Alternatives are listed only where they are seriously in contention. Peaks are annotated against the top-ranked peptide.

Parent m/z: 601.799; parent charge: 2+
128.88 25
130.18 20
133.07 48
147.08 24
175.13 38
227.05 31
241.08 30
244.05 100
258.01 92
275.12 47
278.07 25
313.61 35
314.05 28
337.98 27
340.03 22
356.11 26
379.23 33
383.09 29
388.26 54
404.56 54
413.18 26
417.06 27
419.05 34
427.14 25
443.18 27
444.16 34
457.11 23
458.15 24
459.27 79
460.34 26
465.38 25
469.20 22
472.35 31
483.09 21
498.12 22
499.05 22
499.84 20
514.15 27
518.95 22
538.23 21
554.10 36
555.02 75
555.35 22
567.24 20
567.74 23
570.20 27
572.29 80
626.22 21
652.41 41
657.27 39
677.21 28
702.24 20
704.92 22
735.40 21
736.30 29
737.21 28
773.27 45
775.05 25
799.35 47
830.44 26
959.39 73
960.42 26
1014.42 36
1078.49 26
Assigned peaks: {"y(1) +K": 147.08, "y(2) +Q": 275.12, "y(3) +L": 388.26, "y(4) +A": 459.27, "y(5) +L": 572.29, "y(7) +EE": 830.44, "y(8) +E": 959.39, "b(2) +DQ": 244.05, "b(2)-NH3": 227.05, "b(3)-NH3": 356.11, "y(4) isotope": 460.34, "y(8) isotope": 960.42}
Ranked matches:
1. DQEEELALQK (99%)
PTMs: none
Formula: C50H83N13O21
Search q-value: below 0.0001
Source protein: Uncharacterized protein (Tery_3250, Q10ZG0)

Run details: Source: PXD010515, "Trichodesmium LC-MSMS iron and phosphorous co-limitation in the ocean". Sample species: Trichodesmium erythraeum IMS101. Recorded for this sample: strain: IMS101. The digest was prepared with trypsin. The instrument used was Orbitrap Fusion. Fragment tolerance: 0.5 m/z.